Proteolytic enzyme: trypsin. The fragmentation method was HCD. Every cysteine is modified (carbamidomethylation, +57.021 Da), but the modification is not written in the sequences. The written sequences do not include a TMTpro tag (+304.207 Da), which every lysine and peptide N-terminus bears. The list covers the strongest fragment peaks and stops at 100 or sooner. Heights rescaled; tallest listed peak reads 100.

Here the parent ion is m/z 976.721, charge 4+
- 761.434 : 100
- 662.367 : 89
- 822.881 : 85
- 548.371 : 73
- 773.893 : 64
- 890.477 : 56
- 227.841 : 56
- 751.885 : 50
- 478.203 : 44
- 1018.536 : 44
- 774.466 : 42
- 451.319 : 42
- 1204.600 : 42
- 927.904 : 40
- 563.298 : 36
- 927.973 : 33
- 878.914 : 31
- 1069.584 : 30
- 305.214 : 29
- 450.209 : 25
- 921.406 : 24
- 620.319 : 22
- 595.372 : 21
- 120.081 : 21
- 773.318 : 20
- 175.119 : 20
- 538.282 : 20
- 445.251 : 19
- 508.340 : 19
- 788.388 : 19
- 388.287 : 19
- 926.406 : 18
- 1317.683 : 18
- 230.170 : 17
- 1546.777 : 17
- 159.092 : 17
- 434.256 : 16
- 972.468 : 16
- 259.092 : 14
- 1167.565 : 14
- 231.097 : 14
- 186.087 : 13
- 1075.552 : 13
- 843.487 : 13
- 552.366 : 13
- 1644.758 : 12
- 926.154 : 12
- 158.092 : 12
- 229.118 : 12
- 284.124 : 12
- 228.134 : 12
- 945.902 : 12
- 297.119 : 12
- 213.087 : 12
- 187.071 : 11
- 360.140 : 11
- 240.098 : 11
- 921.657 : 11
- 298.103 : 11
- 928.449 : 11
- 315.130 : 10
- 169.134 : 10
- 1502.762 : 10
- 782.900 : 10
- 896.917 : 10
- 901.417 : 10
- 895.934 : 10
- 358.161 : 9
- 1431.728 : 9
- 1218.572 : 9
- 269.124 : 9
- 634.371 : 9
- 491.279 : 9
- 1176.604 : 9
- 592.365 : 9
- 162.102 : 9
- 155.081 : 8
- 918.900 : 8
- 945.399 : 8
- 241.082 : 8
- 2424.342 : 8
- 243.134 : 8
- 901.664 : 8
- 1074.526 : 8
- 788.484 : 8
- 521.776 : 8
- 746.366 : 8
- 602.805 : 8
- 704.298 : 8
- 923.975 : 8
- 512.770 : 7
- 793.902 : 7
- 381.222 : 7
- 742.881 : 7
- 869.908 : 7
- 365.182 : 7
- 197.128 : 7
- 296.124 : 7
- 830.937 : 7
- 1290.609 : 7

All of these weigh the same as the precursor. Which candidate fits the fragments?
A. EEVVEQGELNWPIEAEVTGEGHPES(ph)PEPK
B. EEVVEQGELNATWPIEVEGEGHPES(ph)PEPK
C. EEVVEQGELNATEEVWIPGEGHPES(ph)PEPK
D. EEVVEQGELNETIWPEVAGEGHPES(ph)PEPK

Final answer: C, EEVVEQGELNATEEVWIPGEGHPES(ph)PEPK.

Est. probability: 0.99
Peak annotations:
| m/z | ion |
|---|---|
| 155.081 | PG internal |
| 158.092 | QG-CO internal |
| 159.092 | imm W |
| 186.087 | QG internal |
| 187.071 | GE internal |
| 213.087 | TE-H2O internal |
| 228.134 | LN internal |
| 229.118 | EV internal |
| 231.097 | TE internal |
| 241.082 | EE-H2O internal |
| 243.134 | EL internal |
| 259.092 | EE internal |
| 284.124 | PGE internal |
| 297.119 | EQG-H2O internal |
| 305.214 | intact tag |
| 315.130 | EQG internal |
| 358.161 | EEV internal |
| 360.140 | TEE internal |
| 434.256 | b1 |
| 451.319 | y1 |
| 478.203 | PGEGH internal |
| 548.371 | y2 |
| 563.298 | b2 |
| 634.371 | a3 |
| 662.367 | b3 |
| 761.434 | b4 |
| 773.893 | y12-H3PO4++ |
| 774.466 | y4 |
| 822.881 | y12++ |
| 843.487 | y5-H3PO4 |
| 890.477 | b5 |
| 972.468 | y14++ |
| 1018.536 | b6 |
| 1069.584 | y7-H3PO4 |
| 1075.552 | b7 |
| 1167.565 | y7 |
| 1176.604 | a8 |
| 1204.600 | b8 |
| 1317.683 | b9 |
| 1431.728 | b10 |
| 1502.762 | b11 |
| 1546.777 | y12-H3PO4 |
| 1644.758 | y12 |